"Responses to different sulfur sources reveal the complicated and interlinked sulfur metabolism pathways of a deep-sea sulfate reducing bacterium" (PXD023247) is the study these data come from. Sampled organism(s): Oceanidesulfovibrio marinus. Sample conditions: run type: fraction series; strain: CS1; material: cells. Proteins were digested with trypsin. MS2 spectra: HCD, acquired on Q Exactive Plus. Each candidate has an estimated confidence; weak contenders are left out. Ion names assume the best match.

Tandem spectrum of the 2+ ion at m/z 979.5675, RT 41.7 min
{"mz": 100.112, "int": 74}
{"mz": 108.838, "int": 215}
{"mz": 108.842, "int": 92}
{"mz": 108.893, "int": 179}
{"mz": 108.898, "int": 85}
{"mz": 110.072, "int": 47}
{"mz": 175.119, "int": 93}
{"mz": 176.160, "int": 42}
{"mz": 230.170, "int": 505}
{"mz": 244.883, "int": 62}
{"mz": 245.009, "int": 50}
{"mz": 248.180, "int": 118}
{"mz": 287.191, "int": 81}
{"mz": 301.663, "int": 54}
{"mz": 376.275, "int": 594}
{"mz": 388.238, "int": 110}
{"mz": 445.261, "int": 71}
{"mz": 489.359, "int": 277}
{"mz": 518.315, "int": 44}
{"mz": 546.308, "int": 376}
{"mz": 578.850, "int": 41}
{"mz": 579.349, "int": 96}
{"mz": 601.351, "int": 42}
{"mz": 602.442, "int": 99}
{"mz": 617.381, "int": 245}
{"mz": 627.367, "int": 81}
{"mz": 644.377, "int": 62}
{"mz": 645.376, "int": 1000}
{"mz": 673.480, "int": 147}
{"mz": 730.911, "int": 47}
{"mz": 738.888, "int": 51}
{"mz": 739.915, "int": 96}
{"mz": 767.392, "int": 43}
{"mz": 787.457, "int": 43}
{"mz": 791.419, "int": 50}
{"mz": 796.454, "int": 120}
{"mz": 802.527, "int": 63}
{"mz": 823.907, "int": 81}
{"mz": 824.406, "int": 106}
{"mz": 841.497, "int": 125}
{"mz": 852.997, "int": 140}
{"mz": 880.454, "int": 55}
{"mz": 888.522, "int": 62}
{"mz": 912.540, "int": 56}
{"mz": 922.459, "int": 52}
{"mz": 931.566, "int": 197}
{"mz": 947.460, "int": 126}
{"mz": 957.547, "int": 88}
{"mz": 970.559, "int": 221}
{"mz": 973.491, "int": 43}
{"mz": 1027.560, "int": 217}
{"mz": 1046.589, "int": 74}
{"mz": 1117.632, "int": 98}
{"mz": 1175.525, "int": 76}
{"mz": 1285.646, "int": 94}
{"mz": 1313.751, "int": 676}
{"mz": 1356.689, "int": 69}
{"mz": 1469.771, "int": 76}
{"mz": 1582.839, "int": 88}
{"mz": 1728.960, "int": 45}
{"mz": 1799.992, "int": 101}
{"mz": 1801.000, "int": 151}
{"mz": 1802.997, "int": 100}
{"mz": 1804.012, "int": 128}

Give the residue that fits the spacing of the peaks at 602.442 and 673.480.
Here the gap is 71.038, a match for alanine (A) with its residue mass of 71.037.

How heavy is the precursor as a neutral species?
Mass (neutral) 1957.120 Da, computed as (m/z − 1.00728) × 2.

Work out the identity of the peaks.
376.275	y1 +K[+229.1629]
489.359	y2 +L
602.442	y3 +L
673.480	y4 +A
802.527	y5 +E
931.566	y6 +E
1046.589	y7 +D
1117.632	y8 +A
1313.751	y10 +PV
287.191	b1 +[+229.1629]-G
388.238	b2 +T
445.261	b3 +G
546.308	b4 +T
645.376	b5 +V
841.497	b7 +PV
912.540	b8 +A
1027.560	b9 +D
1285.646	b11 +EE
1356.689	b12 +A
1469.771	b13 +L
1582.839	b14 +L
627.367	b5-H2O
518.315	a4
617.381	a5
970.559	parent-H2O 2+
230.170	intact tag

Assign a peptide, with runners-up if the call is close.
[+229.1629]-GTGTVPVADEEALLK[+229.1629] (secure, 99%)

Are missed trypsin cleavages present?
There are none.

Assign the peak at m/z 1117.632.
The ion y8 accounts for m/z 1117.632: the last 8 residues (ADEEALLK), charge 1+.

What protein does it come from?
Aldehyde ferredoxin oxidoreductase (E8L03_11255, A0ABX6NFT8), residues 204 to 218 (shared; other genes: 1).

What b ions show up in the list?
b1, b2, b3, b4, b5, b7, b8, b9, b11, b12, b13 and b14.